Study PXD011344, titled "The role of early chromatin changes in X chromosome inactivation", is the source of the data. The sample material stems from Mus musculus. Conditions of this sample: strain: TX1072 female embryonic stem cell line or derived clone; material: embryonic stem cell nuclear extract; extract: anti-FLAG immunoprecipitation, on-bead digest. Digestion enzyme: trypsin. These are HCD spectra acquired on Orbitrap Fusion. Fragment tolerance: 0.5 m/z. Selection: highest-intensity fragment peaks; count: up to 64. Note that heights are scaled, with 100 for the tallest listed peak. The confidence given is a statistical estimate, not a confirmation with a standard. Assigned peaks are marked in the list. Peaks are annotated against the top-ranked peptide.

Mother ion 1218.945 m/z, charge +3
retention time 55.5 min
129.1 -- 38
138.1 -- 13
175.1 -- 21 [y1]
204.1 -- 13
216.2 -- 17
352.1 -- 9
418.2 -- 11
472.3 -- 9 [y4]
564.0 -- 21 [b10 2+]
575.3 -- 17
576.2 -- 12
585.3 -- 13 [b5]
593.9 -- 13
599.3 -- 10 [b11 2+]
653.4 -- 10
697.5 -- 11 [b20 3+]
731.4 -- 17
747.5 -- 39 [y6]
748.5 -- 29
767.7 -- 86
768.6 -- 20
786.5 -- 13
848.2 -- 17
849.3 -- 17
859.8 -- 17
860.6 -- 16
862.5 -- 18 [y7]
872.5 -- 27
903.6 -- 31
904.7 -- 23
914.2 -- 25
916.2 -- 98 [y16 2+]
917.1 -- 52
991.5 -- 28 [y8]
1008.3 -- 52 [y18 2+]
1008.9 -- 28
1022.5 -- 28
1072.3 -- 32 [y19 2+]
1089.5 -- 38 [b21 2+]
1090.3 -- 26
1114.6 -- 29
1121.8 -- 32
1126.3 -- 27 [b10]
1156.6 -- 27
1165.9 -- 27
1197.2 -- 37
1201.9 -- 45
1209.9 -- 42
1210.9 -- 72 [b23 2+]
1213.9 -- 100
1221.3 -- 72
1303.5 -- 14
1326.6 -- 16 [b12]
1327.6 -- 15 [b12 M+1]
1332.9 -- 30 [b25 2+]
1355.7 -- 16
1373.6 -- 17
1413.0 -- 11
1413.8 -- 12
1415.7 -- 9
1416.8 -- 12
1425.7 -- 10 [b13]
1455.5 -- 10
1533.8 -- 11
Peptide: SVERLPSVEEAEVSKPSPPASKDEDEDFQAILR - fairly confident, 90%
Modifications: none | Elemental formula: C157H252N42O58 | Calculated monoisotopic mass: 3653.8061 Da | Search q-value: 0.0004 | From protein: Ladinin-1 (Lad1, P57016) | Position in protein: 56-88 | Protein's organism: Mus musculus | Observed mass: 3653.813 Da | Order not shown by the fragments: S1-L5, P6-E10, P16-S17, P18-A20, K22-D23, E24-D25, F28-Q29, A30-L32